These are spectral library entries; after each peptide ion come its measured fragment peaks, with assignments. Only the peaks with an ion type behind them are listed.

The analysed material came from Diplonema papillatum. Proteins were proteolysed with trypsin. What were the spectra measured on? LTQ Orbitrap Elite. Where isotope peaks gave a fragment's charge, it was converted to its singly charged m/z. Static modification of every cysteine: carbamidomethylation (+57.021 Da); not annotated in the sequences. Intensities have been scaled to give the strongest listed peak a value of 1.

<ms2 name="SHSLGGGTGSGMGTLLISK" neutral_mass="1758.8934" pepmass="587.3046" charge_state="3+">
<mz_array>147.114 225.101 234.148 368.677 412.197 440.707 449.714 460.317 494.781 573.407 596.291 631.329 674.457 697.345 731.471 754.360 862.533 880.417 898.412 919.535 1006.575</mz_array>
<intensity_array>0.126 0.185 0.232 0.173 0.161 0.169 0.084 0.091 0.136 0.128 0.197 0.091 0.125 0.181 1.000 0.181 0.187 0.124 0.452 0.370 0.139</intensity_array>
<ann>"y1+" "b2+" "y2+" "b9-H2O++" "b10-H2O++" "b11-H2O++" "b11++" "y4+" "y10-H2O++" "y5+" "b7+" "y14-NH3++" "y6+" "b8+" "y7+" "b9+" "y8+" "b11-H2O+" "b11+" "y9+" "y10+"</ann>
</ms2>
Chance of being right: 0.99